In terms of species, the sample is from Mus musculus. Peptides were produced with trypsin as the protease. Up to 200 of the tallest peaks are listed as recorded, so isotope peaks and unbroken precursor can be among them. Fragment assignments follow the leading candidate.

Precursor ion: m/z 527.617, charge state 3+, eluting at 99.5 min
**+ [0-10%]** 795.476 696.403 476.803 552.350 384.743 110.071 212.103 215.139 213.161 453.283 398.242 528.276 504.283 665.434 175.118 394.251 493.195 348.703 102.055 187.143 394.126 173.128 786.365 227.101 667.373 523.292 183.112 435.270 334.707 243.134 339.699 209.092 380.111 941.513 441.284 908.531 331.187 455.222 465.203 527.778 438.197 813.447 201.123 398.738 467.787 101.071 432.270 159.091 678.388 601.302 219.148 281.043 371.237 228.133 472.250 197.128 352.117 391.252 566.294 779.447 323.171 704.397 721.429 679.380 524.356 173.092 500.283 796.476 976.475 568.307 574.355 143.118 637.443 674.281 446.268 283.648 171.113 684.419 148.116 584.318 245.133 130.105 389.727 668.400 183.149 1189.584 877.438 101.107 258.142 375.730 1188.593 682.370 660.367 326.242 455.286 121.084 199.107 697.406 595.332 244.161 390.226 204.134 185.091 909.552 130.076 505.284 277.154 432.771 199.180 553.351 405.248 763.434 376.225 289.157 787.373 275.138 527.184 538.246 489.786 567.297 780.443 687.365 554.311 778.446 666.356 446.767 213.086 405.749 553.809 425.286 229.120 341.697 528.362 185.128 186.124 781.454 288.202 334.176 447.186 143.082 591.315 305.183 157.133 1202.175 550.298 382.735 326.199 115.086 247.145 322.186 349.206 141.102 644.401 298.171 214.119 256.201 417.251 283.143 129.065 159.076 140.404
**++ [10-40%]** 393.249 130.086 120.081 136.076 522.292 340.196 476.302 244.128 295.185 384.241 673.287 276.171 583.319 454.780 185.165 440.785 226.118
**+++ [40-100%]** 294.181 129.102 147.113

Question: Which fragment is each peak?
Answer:
- y1+, 147.113
- y2+, 294.181
- y3+, 393.249
- y3++, 197.128
- y4+, 522.292
- y5+, 673.287
- y6+, 786.365
- b2+, 244.128
- b4+, 455.222
- b5+, 583.319
- b6+, 696.403
- b6++, 348.703
- b7+, 795.476
- b7++, 398.242
- b8++, 454.780
- b10+, 1188.593
- y1-H2O+, 129.102
- y1-NH3+, 130.086
- y2-H2O+, 276.171
- y2-NH3+, 277.154
- y3-NH3+, 376.225
- y4-H2O+, 504.283
- b2-H2O+, 226.118
- b2-NH3+, 227.101
- b3-H2O+, 323.171
- b4-NH3+, 438.197
- b5-NH3+, 566.294
- b5-NH3++, 283.648
- b6-H2O+, 678.388
- b6-NH3+, 679.380
- b6-H2O++, 339.699
- b6-NH3++, 340.196
- b7-NH3+, 778.446
- b7-NH3++, 389.727
- b8-NH3++, 446.268
- a1+, 101.107
- internal DP-CO, 185.091
- internal LV-CO, 185.165
- internal EV-CO, 201.123
- internal PN, 212.103
- internal DP, 213.086
- internal LV, 213.161
- internal VF-CO, 219.148
- internal EV, 229.120
- internal VF, 247.145
- internal C[+47.9847]E, 281.043
- internal LVL, 326.242
- internal C[+47.9847]EV, 380.111
- internal LC[+47.9847]E, 394.126
- internal PNKL, 453.283
- internal VLC[+47.9847]E, 493.195
- internal PNKLV, 552.350
- internal PNKLVL, 665.434
- immonium E, 102.055
- immonium F, 120.081
- immonium F isotope, 121.084
- y1-H2O+ isotope, 130.105
- y1+ isotope, 148.116
- b2+ isotope, 245.133
- y2+ isotope, 295.185
- b6++ isotope, 349.206
- b7-NH3++ isotope, 390.226
- y3+ isotope, 394.251
- b8-NH3++ isotope, 446.767
- b8++ isotope, 455.286
- y4-H2O+ isotope, 505.284
- y4+ isotope, 523.292
- internal PNKLV isotope, 553.351
- b5-NH3+ isotope, 567.297
- b5+ isotope, 584.318
- b6+ isotope, 697.406
- y6+ isotope, 787.373
- b7+ isotope, 796.476

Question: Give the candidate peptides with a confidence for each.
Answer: KDPNKLVLC[+47.9847]EVFK
Confidence: very likely
Not ruled out: none found

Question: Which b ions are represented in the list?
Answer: b2, b4, b5, b6, b7, b8 and b10.